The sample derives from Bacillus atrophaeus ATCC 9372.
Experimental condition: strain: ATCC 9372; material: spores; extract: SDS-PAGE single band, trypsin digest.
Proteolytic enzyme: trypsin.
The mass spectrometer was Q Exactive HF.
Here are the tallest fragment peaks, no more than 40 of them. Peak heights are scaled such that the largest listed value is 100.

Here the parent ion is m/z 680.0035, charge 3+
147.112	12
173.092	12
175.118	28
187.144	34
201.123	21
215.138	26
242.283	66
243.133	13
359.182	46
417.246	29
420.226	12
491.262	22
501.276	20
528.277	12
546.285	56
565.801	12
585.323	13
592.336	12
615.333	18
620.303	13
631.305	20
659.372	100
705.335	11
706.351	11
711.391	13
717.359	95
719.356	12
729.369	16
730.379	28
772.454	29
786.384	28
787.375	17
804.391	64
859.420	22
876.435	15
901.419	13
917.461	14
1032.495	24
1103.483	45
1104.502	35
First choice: VPFGTEVEEDYLLEIER [near certain]
Elemental formula: C92H140N20O32
Share of listed intensity explained: 34%
Bonds covered: 9 of 16
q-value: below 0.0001
Species: Bacillus atrophaeus
Residues the ladder does not order: V1-E6, E9-D10, I15-E16
Annotation:
* 659.372 = y5
* 546.285 = y4
* 1103.483 = b10
* 417.246 = y3
* 772.454 = y6
* 730.379 = b7
* 175.118 = y1
* 859.420 = b8
* 631.305 = b6
* 528.277 = y4-H2O